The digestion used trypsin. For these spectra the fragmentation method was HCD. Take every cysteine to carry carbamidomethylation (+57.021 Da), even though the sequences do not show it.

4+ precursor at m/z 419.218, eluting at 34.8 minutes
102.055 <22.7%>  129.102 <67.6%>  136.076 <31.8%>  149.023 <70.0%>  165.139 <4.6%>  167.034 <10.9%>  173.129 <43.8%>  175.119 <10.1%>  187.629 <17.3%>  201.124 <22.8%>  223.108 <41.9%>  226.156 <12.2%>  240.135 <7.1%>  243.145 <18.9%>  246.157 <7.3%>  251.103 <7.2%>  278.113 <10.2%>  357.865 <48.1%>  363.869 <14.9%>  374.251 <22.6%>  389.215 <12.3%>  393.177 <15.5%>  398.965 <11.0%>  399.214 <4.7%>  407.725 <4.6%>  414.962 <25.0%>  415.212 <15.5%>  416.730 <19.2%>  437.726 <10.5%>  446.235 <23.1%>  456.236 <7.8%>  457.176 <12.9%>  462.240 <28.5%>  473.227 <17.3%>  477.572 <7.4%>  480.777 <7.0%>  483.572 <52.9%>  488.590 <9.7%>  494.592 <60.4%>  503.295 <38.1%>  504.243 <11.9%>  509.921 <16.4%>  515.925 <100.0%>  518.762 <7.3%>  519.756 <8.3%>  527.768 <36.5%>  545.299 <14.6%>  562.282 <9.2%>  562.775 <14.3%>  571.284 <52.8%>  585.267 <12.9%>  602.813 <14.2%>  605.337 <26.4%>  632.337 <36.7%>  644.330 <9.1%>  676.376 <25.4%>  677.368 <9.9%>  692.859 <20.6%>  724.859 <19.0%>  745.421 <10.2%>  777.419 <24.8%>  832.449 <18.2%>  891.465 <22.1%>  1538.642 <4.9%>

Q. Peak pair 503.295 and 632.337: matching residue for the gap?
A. Gap: 129.042 | Match: glutamate (E) | Residue mass: 129.043

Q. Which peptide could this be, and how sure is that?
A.
1) KPPM(ox)DEKSLEEARK: 99%

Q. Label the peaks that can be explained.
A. y3 374.251, y3^2+ 187.629, y4 503.295, y5 632.337, y6 745.421, y7 832.449, y7^2+ 416.730, y8^2+ 480.777, y9^2+ 545.299, y9^3+ 363.869, y10^2+ 602.813, y12^2+ 724.859, y12^3+ 483.572, y13^3+ 515.925, b2 226.156, b5 585.267, b13^3+ 509.921, y1-18 129.102, y4-18^2+ 243.145, y7-18^2+ 407.725, y12-64^2+ 692.859, p-17^4+ 414.962, PPM(ox)D internal 457.176, imm(E) 102.055, p-17^4+ 13C 415.212